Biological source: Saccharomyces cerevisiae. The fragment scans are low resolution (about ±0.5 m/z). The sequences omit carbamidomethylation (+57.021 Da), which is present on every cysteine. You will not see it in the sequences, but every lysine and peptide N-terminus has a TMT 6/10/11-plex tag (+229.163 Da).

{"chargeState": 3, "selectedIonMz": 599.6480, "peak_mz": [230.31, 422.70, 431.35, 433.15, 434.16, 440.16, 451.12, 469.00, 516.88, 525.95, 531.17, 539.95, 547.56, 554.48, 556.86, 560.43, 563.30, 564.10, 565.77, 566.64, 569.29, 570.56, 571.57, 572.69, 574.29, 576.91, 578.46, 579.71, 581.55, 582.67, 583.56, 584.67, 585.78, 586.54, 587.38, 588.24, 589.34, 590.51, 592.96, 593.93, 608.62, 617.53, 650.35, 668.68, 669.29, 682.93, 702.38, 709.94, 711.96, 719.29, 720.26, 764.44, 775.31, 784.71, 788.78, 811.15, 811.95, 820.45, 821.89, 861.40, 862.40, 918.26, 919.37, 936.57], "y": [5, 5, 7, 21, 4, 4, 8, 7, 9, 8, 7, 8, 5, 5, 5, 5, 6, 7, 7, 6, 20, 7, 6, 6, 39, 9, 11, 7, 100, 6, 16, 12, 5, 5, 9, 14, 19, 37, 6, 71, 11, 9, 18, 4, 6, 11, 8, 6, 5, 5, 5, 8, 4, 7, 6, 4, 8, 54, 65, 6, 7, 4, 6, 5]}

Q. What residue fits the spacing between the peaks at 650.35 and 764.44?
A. That is a gap of 114.09, so it matches asparagine (N) (residue mass 114.04).

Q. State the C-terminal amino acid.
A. K, that is, lysine.

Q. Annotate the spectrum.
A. y2 at 433.15; y2+i at 434.16; y8^2 at 539.95; b8^2 at 574.29; a3 at 578.46; b3-18 or y9-17^2 at 588.24; b3-17 at 589.34; prec-18^3 at 593.93; y4 at 650.35; b10^2 at 682.93; b4 at 719.29; y5 at 764.44; b5-17 at 862.40; b6 at 936.57

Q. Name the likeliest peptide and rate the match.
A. RYGICGPNGCGK
Confidence: 0.99

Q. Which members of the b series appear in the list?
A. b4, b6, b8 and b10.